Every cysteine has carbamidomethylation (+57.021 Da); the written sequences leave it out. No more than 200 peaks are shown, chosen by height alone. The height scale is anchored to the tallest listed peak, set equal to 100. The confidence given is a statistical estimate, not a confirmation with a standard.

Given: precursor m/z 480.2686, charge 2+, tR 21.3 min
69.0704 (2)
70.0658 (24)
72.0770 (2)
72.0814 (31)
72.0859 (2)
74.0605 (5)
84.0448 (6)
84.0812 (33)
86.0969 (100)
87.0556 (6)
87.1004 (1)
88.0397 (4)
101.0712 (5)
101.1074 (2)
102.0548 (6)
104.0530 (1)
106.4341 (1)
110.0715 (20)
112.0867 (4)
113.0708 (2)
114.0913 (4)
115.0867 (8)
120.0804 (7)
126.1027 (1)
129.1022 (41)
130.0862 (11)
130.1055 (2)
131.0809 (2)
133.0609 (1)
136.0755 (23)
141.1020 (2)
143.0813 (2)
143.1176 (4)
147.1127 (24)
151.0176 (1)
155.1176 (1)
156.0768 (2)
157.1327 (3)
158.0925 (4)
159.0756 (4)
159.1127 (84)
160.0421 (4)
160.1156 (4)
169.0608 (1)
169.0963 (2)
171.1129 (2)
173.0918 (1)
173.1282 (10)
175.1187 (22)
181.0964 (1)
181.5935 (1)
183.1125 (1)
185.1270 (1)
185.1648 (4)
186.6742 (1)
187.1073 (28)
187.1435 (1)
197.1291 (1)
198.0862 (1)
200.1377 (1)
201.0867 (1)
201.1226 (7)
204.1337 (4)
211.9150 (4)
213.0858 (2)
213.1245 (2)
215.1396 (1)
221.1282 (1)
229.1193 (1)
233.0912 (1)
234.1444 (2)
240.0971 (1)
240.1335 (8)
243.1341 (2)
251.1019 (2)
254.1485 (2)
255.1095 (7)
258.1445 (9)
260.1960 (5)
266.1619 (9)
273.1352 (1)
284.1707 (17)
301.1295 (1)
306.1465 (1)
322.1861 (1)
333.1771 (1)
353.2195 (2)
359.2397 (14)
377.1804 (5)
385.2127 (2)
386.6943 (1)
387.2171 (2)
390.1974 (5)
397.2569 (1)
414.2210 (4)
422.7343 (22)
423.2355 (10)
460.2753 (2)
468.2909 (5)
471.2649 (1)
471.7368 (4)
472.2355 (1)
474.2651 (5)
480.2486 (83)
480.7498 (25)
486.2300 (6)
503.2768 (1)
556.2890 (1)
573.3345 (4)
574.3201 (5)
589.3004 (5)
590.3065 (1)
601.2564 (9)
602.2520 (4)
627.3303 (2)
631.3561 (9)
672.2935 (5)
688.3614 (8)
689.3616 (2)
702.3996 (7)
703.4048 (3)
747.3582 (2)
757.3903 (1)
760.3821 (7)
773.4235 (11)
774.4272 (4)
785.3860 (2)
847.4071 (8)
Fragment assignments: [(72.0814, "imm. V"), (84.0812, "imm. K-NH3"), (86.0969, "imm. L/I"), (87.1004, "imm. L/I 13C"), (101.1074, "imm. K"), (110.0715, "imm. H"), (115.0867, "internal AA-CO"), (129.1022, "y1-H2O"), (130.0862, "y1-NH3"), (130.1055, "y1-H2O 13C"), (136.0755, "imm. Y"), (143.0813, "internal AA"), (143.1176, "internal VA-CO"), (147.1127, "y1"), (157.1327, "internal AI-CO"), (159.1127, "a2"), (160.1156, "a2 13C"), (169.0963, "b2-H2O"), (171.1129, "internal VA"), (185.1270, "internal AI"), (187.1073, "b2"), (240.1335, "b3-H2O"), (258.1445, "b3"), (266.1619, "y2-H2O"), (284.1707, "y2"), (306.1465, "internal AAY"), (322.1861, "internal AIH"), (377.1804, "internal AAYA"), (387.2171, "y7^2"), (397.2569, "y3"), (468.2909, "y4"), (471.2649, "p-H2O^2"), (631.3561, "y5"), (702.3996, "y6"), (703.4048, "y6 13C"), (773.4235, "y7"), (774.4272, "y7 13C")]
Matches:
1. SVAAYAIHK (99%)
Mods: none
Matched intensity: 53%
Cleavages seen: 7 of 8
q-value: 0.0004
Order taken from the database: S1-V2

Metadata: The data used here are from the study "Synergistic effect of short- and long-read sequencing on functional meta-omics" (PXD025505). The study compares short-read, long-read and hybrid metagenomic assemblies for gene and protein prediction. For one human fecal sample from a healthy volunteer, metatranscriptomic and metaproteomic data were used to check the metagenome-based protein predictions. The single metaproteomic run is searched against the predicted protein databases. Conditions of this sample: organism: human gut metagenome; material: feces; clinical group: healthy; extract: protein fraction from sequential DNA/RNA/protein extraction, in-gel tryptic digest. The proteins were cleaved with trypsin. Mass spectrometer: Q Exactive HF.